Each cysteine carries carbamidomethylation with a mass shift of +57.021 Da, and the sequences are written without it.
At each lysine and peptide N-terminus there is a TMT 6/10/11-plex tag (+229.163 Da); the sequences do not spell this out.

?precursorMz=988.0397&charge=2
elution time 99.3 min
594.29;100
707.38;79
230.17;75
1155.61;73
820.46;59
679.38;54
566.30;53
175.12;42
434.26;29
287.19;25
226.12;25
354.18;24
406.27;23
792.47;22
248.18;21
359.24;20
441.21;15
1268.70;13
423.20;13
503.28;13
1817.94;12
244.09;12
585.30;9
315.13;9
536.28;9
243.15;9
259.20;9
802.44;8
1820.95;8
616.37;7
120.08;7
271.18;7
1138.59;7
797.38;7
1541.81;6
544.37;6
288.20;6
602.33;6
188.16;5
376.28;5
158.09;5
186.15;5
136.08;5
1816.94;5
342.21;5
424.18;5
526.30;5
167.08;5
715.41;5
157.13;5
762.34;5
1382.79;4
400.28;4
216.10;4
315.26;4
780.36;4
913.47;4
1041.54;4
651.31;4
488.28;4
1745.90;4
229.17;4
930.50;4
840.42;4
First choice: GFCLIPQQSINEAIR
Estimated probability: 0.99
Not ruled out: none
Elemental formula: C84[13C]4H144N23[15N]O25S
Theoretical neutral mass: 1974.0560 Da
Precursor error: +4.5 ppm
Bonds covered: 13 of 14
Protein match: Glutamate receptor 1 (Gria1, P23818)
Protein positions: 841-855
Precursor neutral mass: 1974.065 Da
Stretches of unproven order: P6-Q7
Peak identities:
120.08,imm F
158.09,y1-NH3
175.12,y1
216.10,QS internal
226.12,PQ internal
230.17,intact tag
244.09,NE internal
259.20,a1
271.18,y2-NH3
287.19,b1
288.20,y2
315.13,NEA internal
342.21,y3-NH3
354.18,PQQ internal
359.24,y3
406.27,a2
434.26,b2
441.21,PQQS internal
488.28,y4
566.30,a3
585.30,y5-NH3
594.29,b3
602.33,y5
679.38,a4
707.38,b4
715.41,y6
792.47,a5
802.44,y7
820.46,b5
913.47,y8-NH3
930.50,y8
1041.54,y9-NH3
1138.59,y10-NH3
1155.61,y10
1268.70,y11
1541.81,y13

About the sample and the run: Sample source (organism): Mus musculus. Cleaved with trypsin. Recorded on Orbitrap Fusion Lumos.